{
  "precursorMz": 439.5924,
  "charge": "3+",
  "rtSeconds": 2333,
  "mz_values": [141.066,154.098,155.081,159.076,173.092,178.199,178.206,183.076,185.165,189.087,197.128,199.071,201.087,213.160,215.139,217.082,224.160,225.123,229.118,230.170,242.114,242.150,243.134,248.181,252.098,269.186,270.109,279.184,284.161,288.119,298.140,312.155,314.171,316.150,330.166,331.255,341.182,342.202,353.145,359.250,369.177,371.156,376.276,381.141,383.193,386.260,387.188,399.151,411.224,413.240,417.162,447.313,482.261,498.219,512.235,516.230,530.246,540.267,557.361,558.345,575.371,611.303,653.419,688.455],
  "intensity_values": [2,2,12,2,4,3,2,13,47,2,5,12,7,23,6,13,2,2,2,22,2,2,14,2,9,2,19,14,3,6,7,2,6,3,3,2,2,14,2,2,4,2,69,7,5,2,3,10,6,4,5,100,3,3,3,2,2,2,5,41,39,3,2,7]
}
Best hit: VIEASEIQAK[TMT6plex]
Estimated confidence: 99%
Other candidates: none close
Modifications: a TMT 6/10/11-plex tag on K10 | Theoretical neutral mass: 1315.7550 Da | Matched intensity: 80% | Bond coverage: 7 of 9 | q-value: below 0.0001 | Observed mass: 1315.755 Da
Identified fragments: 141.066 AS-H2O internal, 159.076 AS internal, 173.092 EA-CO internal, 183.076 EA-H2O internal, 185.165 a2, 189.087 SE-CO internal, 199.071 SE-H2O internal, 201.087 EA internal, 213.160 b2, 215.139 IE-CO internal, 217.082 SE internal, 224.160 y2^2, 225.123 IE-H2O internal, 230.170 intact tag, 242.150 IQ internal, 243.134 IE internal, 270.109 EAS-H2O internal, 288.119 EAS internal, 312.155 SEI-H2O internal, 314.171 IEA internal, 330.166 SEI internal, 342.202 b3, 359.250 y1-NH3, 376.276 y1, 413.240 b4, 417.162 EASE internal, 447.313 y2, 482.261 b5-H2O, 557.361 y3-H2O, 558.345 y3-NH3, 575.371 y3, 611.303 b6-H2O, 688.455 y4

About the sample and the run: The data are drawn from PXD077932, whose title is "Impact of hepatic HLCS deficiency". This one is from Mus musculus. Experimental condition: run type: fraction series; material: liver; genotype: Hlcs floxed; time: 24 h fasted; tmt mix: eGFP-injected control and iCre-injected Hlcs liver knockout; fraction: 21. Digestion protease: trypsin. MS instrument: Orbitrap Fusion Lumos | fragmentation: HCD.